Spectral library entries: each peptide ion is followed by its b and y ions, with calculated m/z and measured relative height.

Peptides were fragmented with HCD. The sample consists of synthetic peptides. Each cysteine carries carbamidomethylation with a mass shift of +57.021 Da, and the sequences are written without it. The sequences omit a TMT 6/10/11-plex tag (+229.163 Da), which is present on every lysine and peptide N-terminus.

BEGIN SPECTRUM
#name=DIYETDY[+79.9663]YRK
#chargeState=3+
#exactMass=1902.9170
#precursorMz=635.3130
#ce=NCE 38
m/z  intensidad  asignación
469.739  100  y4++
345.197  56  b1
376.276  50  y1
458.281  39  b2
577.776  32  y6++
621.345  31  b3
966.462  31  b6
750.387  27  b4
780.371  21  y9++
723.829  16  y8++
764.832  10  b9++
348.224  7  y3++
527.252  6  y5++
851.435  6  b5
642.297  5  y7++
266.692  4  y2++
1154.544  3  y6
1209.491  3  b7
938.470  2  y4
1372.555  2  b8
1446.650  2  y8
695.440  1  y3
1283.587  1  y7
END SPECTRUM

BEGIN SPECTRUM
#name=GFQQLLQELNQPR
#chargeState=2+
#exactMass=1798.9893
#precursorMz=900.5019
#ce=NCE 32
m/z  intensidad  asignación
803.461  100  b5
690.377  89  b4
627.357  80  y5
916.545  78  b6
272.172  75  y2
562.319  71  b3
997.543  69  y8
434.260  64  b2
1173.646  62  b8
884.458  60  y7
287.192  47  b1
1044.604  44  b7
756.400  38  y6
1110.627  38  y9
1238.685  36  y10
514.273  27  y4
1366.744  27  y11
400.230  24  y3
1286.731  24  b9
1400.774  20  b10
1528.832  20  b11
175.119  15  y1
757.410  15  y12++
1513.812  13  y12
END SPECTRUM

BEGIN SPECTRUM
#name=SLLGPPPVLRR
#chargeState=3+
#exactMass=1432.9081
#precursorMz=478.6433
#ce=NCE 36
m/z  intensidad  asignación
600.392  100  b4
640.425  25  y5
430.286  23  b2
737.478  18  y6
543.370  16  b3
175.119  12  y1
317.202  6  b1
369.243  6  y6++
417.769  6  y7++
446.279  4  y8++
320.716  3  y5++
630.406  3  b10++
444.304  2  y3
502.822  2  y9++
559.364  2  y10++
834.531  2  y7
891.550  2  y8
END SPECTRUM

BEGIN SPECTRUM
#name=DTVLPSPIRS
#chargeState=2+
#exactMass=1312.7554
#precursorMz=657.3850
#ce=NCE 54
m/z  intensidad  asignación
446.245  100  b2
345.197  93  b1
545.313  66  b3
658.397  26  b4
280.164  10  y5++
472.288  9  y4
262.151  7  y2
656.373  3  y6
375.235  2  y3
559.320  1  y5
END SPECTRUM

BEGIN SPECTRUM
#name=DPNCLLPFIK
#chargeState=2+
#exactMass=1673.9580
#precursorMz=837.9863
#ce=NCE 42
m/z  intensidad  asignación
345.197  100  b1
376.276  51  y1
733.481  50  y4
716.323  24  b4
489.360  19  y2
829.408  19  b5
942.492  11  b6
556.293  9  b3
636.428  6  y3
846.565  6  y5
442.250  3  b2
END SPECTRUM

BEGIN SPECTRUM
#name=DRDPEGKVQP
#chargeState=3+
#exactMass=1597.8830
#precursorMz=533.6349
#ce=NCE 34
m/z  intensidad  asignación
308.666  100  b3++
116.071  17  y1
983.572  14  y7
421.714  13  b5++
742.417  10  b9++
678.388  7  b8++
345.197  6  b1
628.854  6  b7++
616.325  5  b3
627.854  5  y9++
757.477  5  y5
251.153  4  b2++
713.378  3  b4
450.225  2  b6++
492.290  2  y7++
244.129  1  y2
886.520  1  y6
END SPECTRUM

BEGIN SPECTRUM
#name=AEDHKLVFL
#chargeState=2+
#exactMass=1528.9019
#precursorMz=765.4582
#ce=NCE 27
m/z  intensidad  asignación
626.377  100  b7++
699.911  58  b8++
545.277  42  b3
576.843  28  b6++
985.640  23  y6
520.300  13  b5++
430.250  6  b2
301.207  4  b1
682.336  3  b4
848.581  3  y5
1100.667  3  y7
1229.709  1  y8
END SPECTRUM